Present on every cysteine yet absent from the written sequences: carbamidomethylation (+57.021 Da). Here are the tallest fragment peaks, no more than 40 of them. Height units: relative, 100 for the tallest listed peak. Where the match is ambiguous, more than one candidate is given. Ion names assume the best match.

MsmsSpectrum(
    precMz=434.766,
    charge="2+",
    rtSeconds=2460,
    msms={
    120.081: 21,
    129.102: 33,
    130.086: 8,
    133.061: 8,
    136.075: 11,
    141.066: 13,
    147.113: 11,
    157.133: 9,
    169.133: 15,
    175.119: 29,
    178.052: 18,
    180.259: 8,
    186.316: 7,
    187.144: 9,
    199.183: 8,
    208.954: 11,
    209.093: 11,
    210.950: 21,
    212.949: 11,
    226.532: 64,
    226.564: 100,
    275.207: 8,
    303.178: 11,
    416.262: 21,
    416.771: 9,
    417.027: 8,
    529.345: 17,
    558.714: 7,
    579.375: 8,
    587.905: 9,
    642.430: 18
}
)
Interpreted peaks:
- y1 +R, 175.119
- y2 +Q, 303.178
- y3 +L, 416.262
- y4 +L, 529.345
- y5 +L, 642.430
- b2-H2O, 209.093
Candidate: EPLLLQR (confidence 99%)
Modifications: none
Formula: C39H69N11O11
Calculated mass: 867.5178 Da
Explained intensity: 20%
Bonds covered: 5 of 6
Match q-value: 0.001
Neutral mass: 867.517 Da
Order not shown by the fragments: E1-P2

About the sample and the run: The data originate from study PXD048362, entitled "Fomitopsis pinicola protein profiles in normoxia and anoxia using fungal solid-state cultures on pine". This one is from Fomitopsis pinicola. Enzyme: trypsin. Instrument of acquisition: Orbitrap Exploris 480.